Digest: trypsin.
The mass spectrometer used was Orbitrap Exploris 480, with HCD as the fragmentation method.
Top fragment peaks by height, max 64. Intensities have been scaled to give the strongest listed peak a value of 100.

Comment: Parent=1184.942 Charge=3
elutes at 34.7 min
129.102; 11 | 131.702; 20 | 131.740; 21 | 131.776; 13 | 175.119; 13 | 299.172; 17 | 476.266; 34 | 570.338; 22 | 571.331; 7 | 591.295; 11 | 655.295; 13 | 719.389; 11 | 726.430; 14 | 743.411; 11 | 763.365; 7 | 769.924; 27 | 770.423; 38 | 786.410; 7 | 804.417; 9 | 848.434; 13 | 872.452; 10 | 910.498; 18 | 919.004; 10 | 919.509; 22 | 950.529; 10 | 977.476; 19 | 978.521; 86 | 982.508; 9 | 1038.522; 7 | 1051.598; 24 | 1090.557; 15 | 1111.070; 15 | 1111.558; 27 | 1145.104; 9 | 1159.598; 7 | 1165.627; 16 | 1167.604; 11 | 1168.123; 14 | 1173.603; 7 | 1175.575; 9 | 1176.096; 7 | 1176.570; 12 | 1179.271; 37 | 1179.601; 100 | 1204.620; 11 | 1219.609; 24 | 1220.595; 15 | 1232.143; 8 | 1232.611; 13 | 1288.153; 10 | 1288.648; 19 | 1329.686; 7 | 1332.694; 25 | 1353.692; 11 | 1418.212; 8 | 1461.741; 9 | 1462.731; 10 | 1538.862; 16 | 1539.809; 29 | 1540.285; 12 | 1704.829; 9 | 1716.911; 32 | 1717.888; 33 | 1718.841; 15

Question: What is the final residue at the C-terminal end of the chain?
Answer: Residue: arginine (R).

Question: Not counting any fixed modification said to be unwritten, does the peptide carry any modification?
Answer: No, none.

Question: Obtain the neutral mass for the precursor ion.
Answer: 3551.804 Da, which is the difference m/z − 1.00728 multiplied by 3.

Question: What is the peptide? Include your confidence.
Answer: MFGYRPLIPEKFQIENQEIEIEEKDGMLR, 99%

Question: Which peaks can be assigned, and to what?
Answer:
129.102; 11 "?" | 131.702; 20 "?" | 131.740; 21 "?" | 131.776; 13 "?" | 175.119; 13 "y(1)" | 299.172; 17 "?" | 476.266; 34 "y(4)" | 570.338; 22 "?" | 571.331; 7 "?" | 591.295; 11 "y(5)" | 655.295; 13 "b(5)" | 719.389; 11 "y(6)" | 726.430; 14 "?" | 743.411; 11 "int PEKFQI" | 763.365; 7 "?" | 769.924; 27 "?" | 770.423; 38 "?" | 786.410; 7 "?" | 804.417; 9 "b(13)^2+" | 848.434; 13 "y(7)" | 872.452; 10 "?" | 910.498; 18 "?" | 919.004; 10 "?" | 919.509; 22 "?" | 950.529; 10 "a(8)" | 977.476; 19 "y(8)" | 978.521; 86 "b(8)" | 982.508; 9 "b(16)^2+" | 1038.522; 7 "?" | 1051.598; 24 "?" | 1090.557; 15 "y(9)" | 1111.070; 15 "b(18)^2+" | 1111.558; 27 "?" | 1145.104; 9 "?" | 1159.598; 7 "?" | 1165.627; 16 "?" | 1167.604; 11 "b(19)^2+" | 1168.123; 14 "?" | 1173.603; 7 "?" | 1175.575; 9 "?" | 1176.096; 7 "?" | 1176.570; 12 "?" | 1179.271; 37 "parent-NH3^3+" | 1179.601; 100 "parent-NH3^3+ isotope" | 1204.620; 11 "b(10)" | 1219.609; 24 "y(10)" | 1220.595; 15 "?" | 1232.143; 8 "b(20)^2+" | 1232.611; 13 "?" | 1288.153; 10 "y(21)^2+" | 1288.648; 19 "b(21)^2+" | 1329.686; 7 "?" | 1332.694; 25 "b(11)" | 1353.692; 11 "?" | 1418.212; 8 "?" | 1461.741; 9 "y(12)" | 1462.731; 10 "b(12)-NH3" | 1538.862; 16 "?" | 1539.809; 29 "?" | 1540.285; 12 "?" | 1704.829; 9 "?" | 1716.911; 32 "?" | 1717.888; 33 "?" | 1718.841; 15 "?"

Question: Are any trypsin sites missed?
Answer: Missed cleavage count: 2; located after K11 and K24.